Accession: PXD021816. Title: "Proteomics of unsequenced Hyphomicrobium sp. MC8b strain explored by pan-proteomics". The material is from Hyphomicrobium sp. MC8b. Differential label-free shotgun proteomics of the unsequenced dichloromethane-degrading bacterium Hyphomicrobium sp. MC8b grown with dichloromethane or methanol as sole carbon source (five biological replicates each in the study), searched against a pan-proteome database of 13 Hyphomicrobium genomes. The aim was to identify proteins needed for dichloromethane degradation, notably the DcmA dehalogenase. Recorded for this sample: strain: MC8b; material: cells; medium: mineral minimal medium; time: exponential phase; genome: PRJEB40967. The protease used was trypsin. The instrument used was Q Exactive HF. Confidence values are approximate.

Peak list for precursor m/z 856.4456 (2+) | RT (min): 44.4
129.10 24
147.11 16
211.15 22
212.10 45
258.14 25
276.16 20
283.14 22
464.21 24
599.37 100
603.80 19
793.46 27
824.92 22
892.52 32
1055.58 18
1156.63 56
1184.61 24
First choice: LGGPAC(+57.02)TYVGHPLIEK, good
Modified residues: carbamidomethylation on C6; Molecular formula: C77H122N20O22S; Precursor error: +0.2 ppm; Observed mass: 1710.877 Da; Residues the ladder does not order: L1-C6, G10-H11, P12-I14
Peaks accounted for:
* 129.10 = y1-H2O
* 147.11 = y1
* 211.15 = int PL
* 212.10 = int GGP
* 258.14 = y2-H2O
* 276.16 = y2
* 283.14 = int GGPA
* 599.37 = y5
* 793.46 = y7
* 892.52 = y8
* 1055.58 = y9
* 1156.63 = y10